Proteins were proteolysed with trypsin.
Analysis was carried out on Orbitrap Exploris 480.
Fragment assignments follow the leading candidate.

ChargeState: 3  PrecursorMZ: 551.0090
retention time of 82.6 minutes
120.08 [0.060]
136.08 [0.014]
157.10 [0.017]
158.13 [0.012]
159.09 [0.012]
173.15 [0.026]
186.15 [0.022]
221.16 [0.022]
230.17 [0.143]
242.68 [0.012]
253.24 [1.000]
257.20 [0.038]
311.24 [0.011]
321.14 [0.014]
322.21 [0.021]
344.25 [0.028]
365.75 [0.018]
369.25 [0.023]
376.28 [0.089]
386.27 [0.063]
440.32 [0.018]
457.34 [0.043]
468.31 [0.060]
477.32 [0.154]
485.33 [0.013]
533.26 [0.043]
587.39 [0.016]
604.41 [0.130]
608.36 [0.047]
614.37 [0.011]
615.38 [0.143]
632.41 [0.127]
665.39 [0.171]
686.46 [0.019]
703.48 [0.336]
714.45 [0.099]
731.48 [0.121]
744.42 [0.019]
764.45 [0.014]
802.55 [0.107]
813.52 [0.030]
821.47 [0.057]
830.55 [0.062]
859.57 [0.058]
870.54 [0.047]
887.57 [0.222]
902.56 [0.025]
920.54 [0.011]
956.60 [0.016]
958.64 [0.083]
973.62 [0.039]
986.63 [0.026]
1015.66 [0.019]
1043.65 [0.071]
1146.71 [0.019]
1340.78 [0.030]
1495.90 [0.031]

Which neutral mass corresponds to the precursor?
The expression (m/z − 1.00728) × 3 evaluates to 1650.005 Da.

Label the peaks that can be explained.
120.08 (Imm-F), 157.10 (internal-VG), 230.17 (intact tag), 376.28 (y(1)), 386.27 (b(1)), 457.34 (a(2)), 468.31 (b(2)-NH3), 477.32 (y(2)), 485.33 (b(2)), 604.41 (a(3)), 608.36 (y(3)), 615.38 (b(3)-NH3), 632.41 (b(3)), 665.39 (y(4)), 703.48 (a(4)), 714.45 (b(4)-NH3), 731.48 (b(4)), 764.45 (y(5)), 802.55 (a(5)), 813.52 (b(5)-NH3), 821.47 (y(6)), 830.55 (b(5)), 859.57 (a(6)), 870.54 (b(6)-NH3), 887.57 (b(6)), 920.54 (y(7)), 958.64 (a(7)), 986.63 (b(7)), 1015.66 (a(8)), 1043.65 (b(8))

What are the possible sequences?
[TMT6plex]-RVFVVGVGMTK[TMT6plex] (confidence 99%)

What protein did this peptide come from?
Sterol carrier protein 2 (SCP2, P22307), residues 13 to 23.

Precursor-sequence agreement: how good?
The mass error is -0.3 ppm, as the calculated m/z is 551.0092.

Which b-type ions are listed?
b1, b2, b3, b4, b5, b6, b7 and b8.

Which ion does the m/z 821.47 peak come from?
What appears at m/z 821.47 is y(6), namely the last 6 residues (GVGMTK), charge 1+.